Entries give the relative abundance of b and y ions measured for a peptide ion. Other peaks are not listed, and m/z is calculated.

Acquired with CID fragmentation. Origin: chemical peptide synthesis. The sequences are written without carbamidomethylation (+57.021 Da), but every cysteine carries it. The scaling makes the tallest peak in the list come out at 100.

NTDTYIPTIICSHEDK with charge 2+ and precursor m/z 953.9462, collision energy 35
331.125|1 b3
391.182|1 y3
432.173|2 b4
501.240|1 y8++
528.241|1 y4
551.763|1 y9++
595.236|5 b5
600.290|2 y10++
615.273|2 y5
656.832|1 y11++
708.320|15 b6
738.364|1 y12++
775.304|5 y6
788.887|7 y13++
805.373|1 b7
823.380|1 b14++
846.401|5 y14++
880.893|1 b15++
888.388|10 y7
896.925|2 y15++
906.420|1 b8
1001.472|4 y8
1019.504|2 b9
1102.520|1 y9
1132.589|2 b10
1199.573|100 y10
1292.619|1 b11
1312.657|14 y11
1379.651|1 b12
1475.720|4 y12
1516.710|1 b13
1576.768|1 y13
1645.753|1 b14
1691.795|1 y14
1760.780|1 b15

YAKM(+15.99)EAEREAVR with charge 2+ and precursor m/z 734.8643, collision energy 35
274.187|4 y2
345.224|35 y3
363.203|2 b3
474.267|27 y4
480.249|9 y8++
510.238|6 b4
553.767|7 y9++
617.814|13 y10++
630.368|76 y5
639.281|100 b5
647.808|25 b11++
653.333|5 y11++
710.318|23 b6
759.411|2 y6
830.448|28 y7
839.360|37 b7
959.490|7 y8
995.461|6 b8
1106.526|2 y9
1124.504|38 b9
1195.541|13 b10
1294.610|49 b11

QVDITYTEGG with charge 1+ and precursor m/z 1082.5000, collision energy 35
343.161|4 b3
363.151|3 y4
456.245|7 b4
526.214|13 y5
557.293|17 b5
627.262|30 y6
720.356|41 b6
740.346|7 y7
821.404|30 b7
855.373|10 y8
950.447|100 b8
954.441|2 y9
1007.468|45 b9

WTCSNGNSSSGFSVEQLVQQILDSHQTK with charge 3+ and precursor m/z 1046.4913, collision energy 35
358.172|5 y6++
376.219|2 y3
448.165|3 b3
471.256|1 y8++
513.278|9 y4
535.197|3 b4
535.285|3 y9++
599.315|4 y10++
600.310|25 y5
648.849|20 y11++
649.240|7 b5
705.391|6 y12++
715.337|15 y6
769.420|16 y13++
820.304|6 b7
828.421|34 y7
833.942|9 y14++
883.476|12 y15++
926.992|38 y16++
941.505|34 y8
994.368|18 b9
1000.526|23 y17++
1029.037|100 y18++
1069.564|13 y9
1072.553|26 y19++
1081.400|8 b10
1116.069|43 y20++
1159.585|69 y21++
1197.622|36 y10
1216.606|15 y22++
1245.117|38 y23++
1296.691|13 y11
1345.654|54 y25++
1372.522|8 b13
1381.627|6 b25++
1409.775|4 y12
1445.657|16 b26++
1471.591|4 b14
1476.194|8 y27++
1496.181|13 b27++
1537.833|9 y13
1600.633|4 b15
1666.876|3 y14
1728.692|2 b16
1765.944|2 y15
1841.776|1 b17
1852.976|1 y16
1940.844|3 b18

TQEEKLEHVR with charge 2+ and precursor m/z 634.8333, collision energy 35
230.114|35 b2
274.187|14 y2
359.156|22 b3
365.193|1 b6++
391.238|6 y6++
411.246|69 y3
455.759|7 y7++
488.199|26 b4
498.243|1 b8++
520.280|36 y8++
540.289|90 y4
547.777|3 b9++
584.309|14 y9++
616.294|18 b5
653.373|100 y5
729.378|31 b6
781.468|73 y6
858.420|36 b7
910.510|75 y7
995.479|17 b8
1039.553|99 y8
1094.548|36 b9
1167.612|1 y9

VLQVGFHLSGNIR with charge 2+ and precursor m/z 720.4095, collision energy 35
213.160|2 b2
288.203|2 y2
330.195|1 y6++
341.218|21 b3
391.221|1 b7++
398.725|5 y7++
402.246|2 y3
440.287|5 b4
447.763|1 b8++
459.267|13 y4
472.259|3 y8++
491.279|1 b9++
497.308|3 b5
500.770|6 y9++
546.299|42 y5
550.304|22 y10++
614.333|25 y11++
633.354|1 b12++
644.377|7 b6
659.383|41 y6
670.875|23 y12++
781.436|21 b7
796.442|62 y7
894.520|27 b8
943.511|30 y8
981.552|11 b9
1000.532|100 y9
1038.573|1 b10
1099.601|40 y10
1152.616|4 b11
1227.659|10 y11
1265.700|9 b12
1340.743|1 y12

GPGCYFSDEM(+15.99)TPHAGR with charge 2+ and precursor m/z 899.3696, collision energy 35
303.178|8 y3
372.134|10 b4
440.236|9 y4
515.225|2 y9++
535.197|10 b5
537.289|100 y5
632.275|2 y11++
638.337|36 y6
682.265|25 b6
748.284|5 b13++
769.297|7 b7
783.803|7 b14++
785.372|27 y7
793.822|15 y13++
812.314|13 b15++
822.333|55 y14++
870.859|20 y15++
884.324|48 b8
914.415|63 y8
1013.367|9 b9
1029.442|32 y9
1116.474|60 y10
1160.402|5 b10
1261.450|22 b11
1263.542|53 y11
1358.503|2 b12
1426.606|17 y12
1495.562|8 b13
1566.599|26 b14
1586.636|1 y13
1623.620|6 b15
1643.658|4 y14

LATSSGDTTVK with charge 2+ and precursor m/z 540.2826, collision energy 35
185.128|19 b2
246.181|1 y2
282.155|1 y5++
286.176|12 b3
310.666|1 y6++
347.229|2 y3
354.182|1 y7++
373.208|3 b4
397.698|1 y8++
448.222|56 y9++
448.277|56 y4
460.240|10 b5
483.741|2 y10++
517.262|2 b6
563.304|5 y5
620.325|41 y6
632.289|3 b7
707.357|34 y7
733.336|2 b8
794.389|35 y8
834.384|2 b9
895.437|100 y9
933.452|5 b10
966.474|7 y10

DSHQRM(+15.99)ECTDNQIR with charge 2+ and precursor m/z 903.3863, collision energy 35
288.203|1 y2
340.125|1 b3
416.262|1 y3
468.184|1 b4
530.305|58 y4
530.700|58 b8++
581.224|1 b9++
624.285|2 b5
638.738|1 b10++
645.331|2 y5
669.798|1 y10++
695.759|1 b11++
746.379|1 y6
759.788|4 b12++
771.320|2 b6
802.357|2 y12++
816.331|2 b13++
845.873|100 y13++
906.410|2 y7
1035.452|1 y8
1060.393|1 b8
1161.441|4 b9
1182.488|2 y9
1276.468|33 b10
1390.511|1 b11
1518.570|1 b12
1603.706|1 y12
1631.654|4 b13

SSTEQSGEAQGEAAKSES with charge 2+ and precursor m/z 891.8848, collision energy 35
276.119|1 b3
322.124|4 y3
405.162|4 b4
450.219|29 y4
489.230|1 y10++
521.257|23 y5
533.220|9 b5
553.752|1 y11++
582.262|1 y12++
592.294|47 y6
620.252|9 b6
677.274|3 b7
689.808|6 y14++
721.336|9 y7
731.326|6 b15++
754.329|11 y15++
774.842|22 b16++
778.358|68 y8
804.853|24 y16++
806.316|22 b8
839.364|100 b17++
848.369|4 y17++
877.353|16 b9
906.416|14 y9
977.453|48 y10
1005.412|35 b10
1062.433|7 b11
1106.496|11 y11
1163.517|38 y12
1191.476|42 b12
1250.550|44 y13
1262.513|23 b13
1333.550|49 b14
1378.608|13 y14
1461.645|29 b15
1507.651|2 y15
1548.677|5 b16
1608.698|1 y16

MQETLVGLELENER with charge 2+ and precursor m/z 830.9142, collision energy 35
260.106|2 b2
304.162|1 y2
389.149|3 b3
418.204|7 y3
490.197|3 b4
529.777|1 y9++
547.247|11 y4
586.320|2 y10++
603.281|10 b5
660.331|18 y5
701.365|2 y12++
702.349|22 b6
759.371|5 b7
765.394|2 y13++
789.374|32 y6
872.455|11 b8
902.458|13 y7
959.479|100 y8
1001.497|10 b9
1058.548|47 y9
1114.581|8 b10
1171.632|9 y10
1243.624|7 b11
1272.679|8 y11
1357.667|2 b12
1401.722|10 y12
1486.709|3 b13
1529.781|1 y13

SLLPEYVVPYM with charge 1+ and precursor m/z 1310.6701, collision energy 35
410.174|1 y3
411.260|1 b4
509.243|7 y4
540.303|1 b5
608.311|1 y5
703.366|6 b6
771.375|2 y6
802.435|17 b7
900.417|2 y7
901.503|100 b8
997.470|16 y8
998.556|4 b9
1110.554|4 y9
1161.619|15 b10
1223.638|1 y10